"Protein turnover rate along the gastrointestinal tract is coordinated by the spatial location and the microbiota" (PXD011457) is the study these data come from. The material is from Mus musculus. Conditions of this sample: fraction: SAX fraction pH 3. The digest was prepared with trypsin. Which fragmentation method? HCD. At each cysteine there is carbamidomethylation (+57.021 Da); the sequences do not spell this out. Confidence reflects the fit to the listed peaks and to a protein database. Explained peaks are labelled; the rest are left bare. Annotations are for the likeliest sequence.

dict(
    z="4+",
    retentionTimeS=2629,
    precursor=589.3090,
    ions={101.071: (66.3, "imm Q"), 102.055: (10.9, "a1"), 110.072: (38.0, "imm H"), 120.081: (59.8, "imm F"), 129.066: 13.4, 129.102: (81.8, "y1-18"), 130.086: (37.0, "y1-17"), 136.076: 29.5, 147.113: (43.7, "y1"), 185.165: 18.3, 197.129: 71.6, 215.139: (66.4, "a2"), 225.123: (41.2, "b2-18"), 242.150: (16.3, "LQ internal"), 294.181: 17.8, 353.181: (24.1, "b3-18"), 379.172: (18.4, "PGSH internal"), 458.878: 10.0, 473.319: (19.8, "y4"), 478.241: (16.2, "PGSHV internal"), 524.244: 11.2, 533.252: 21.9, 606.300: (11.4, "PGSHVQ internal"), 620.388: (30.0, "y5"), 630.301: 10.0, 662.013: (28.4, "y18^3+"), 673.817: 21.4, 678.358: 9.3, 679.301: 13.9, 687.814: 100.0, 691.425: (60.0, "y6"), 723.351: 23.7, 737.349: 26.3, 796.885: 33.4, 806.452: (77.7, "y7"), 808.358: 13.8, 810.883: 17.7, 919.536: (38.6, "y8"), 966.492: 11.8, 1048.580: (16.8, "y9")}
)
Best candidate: ELQPGSHVQSDKEIDAFVRAK (confidence 0.90)
Mods: none
Elemental formula: C102H164N30O34
Monoisotopic mass: 2353.2026 Da
Matched intensity: 63%
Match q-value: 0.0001
Species: Mus musculus
Precursor neutral mass: 2353.207 Da